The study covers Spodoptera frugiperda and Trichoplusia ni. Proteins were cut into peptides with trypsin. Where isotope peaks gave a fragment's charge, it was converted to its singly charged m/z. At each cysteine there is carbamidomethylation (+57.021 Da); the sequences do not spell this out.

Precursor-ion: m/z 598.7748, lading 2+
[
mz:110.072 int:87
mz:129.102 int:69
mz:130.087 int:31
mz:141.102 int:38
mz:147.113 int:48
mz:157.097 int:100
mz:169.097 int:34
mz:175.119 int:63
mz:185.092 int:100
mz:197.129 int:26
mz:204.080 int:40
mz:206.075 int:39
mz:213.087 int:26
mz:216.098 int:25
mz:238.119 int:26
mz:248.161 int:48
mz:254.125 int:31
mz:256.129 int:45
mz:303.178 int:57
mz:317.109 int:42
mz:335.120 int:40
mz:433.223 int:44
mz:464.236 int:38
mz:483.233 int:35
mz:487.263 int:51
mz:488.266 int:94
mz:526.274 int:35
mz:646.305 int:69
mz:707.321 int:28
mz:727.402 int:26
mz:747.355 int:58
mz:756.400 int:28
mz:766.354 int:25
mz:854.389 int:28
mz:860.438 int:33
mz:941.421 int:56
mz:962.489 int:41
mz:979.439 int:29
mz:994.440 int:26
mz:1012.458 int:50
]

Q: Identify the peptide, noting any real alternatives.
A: SPASFNESETK (prob. 0.99)

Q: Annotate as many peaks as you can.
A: 157.097: a2+; 185.092: b2+; 129.102: y1-H2O+; 941.421: y8+; 1012.458: y9+; 248.161: y2+; 147.113: y1+; 256.129: b3+; 464.236: y4+; 130.087: y1-NH3+; 854.389: y7+; 707.321: y6+; 994.440: y9-H2O+; 238.119: b3-H2O+

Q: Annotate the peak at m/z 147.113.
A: m/z 147.113 is labelled y1+, which refers to the last residue (K), charge 1+.